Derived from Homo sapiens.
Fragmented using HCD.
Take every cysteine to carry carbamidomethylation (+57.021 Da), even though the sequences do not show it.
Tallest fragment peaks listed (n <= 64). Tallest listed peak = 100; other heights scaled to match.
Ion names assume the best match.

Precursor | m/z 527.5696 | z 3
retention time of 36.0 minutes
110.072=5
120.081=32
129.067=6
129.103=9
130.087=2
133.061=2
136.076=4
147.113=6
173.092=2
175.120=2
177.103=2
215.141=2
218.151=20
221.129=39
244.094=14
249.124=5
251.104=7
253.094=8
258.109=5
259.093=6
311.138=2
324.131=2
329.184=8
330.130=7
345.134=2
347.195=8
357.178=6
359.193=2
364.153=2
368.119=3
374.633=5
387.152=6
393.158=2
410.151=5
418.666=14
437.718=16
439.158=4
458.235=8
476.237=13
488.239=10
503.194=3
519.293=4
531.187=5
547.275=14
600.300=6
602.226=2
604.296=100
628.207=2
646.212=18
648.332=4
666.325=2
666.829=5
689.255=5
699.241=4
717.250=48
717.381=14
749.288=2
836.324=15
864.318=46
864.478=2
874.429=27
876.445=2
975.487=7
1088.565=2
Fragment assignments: 110.07 [immonium H], 120.08 [immonium F], 129.07 [int(GA)], 129.10 [y1-H2O], 130.09 [y1-NH3], 136.08 [immonium Y], 147.11 [y1], 218.15 [y2], 251.10 [a2], 253.09 [int(DH)], 258.11 [int(GAE)], 259.09 [int(EE)], 324.13 [int(HDA)], 329.18 [y3-H2O], 330.13 [int(AEE)], 347.20 [y3], 359.19 [y7²⁺], 368.12 [int(DHD)], 387.15 [int(GAEE)], 439.16 [int(DHDA)], 476.24 [y4], 503.19 [a4], 531.19 [b4], 547.28 [y5], 604.30 [y6], 628.21 [b5-H2O], 646.21 [b5], 689.26 [a6], 699.24 [b6-H2O], 717.25 [b6], 717.38 [y7], 836.32 [a7], 864.32 [b7]
Sequence: DYDHDAFLGAEEAK (prob. 0.99)
Modified residues: none
Elemental formula: C69H97N17O26
Monoisotopic mass: 1579.6791 Da
Precursor mass error: +5.0 ppm
Explained intensity: 69%
Species: Homo sapiens
Precursor neutral mass: 1579.687 Da
Order not fixed by the main ion series: D1-H4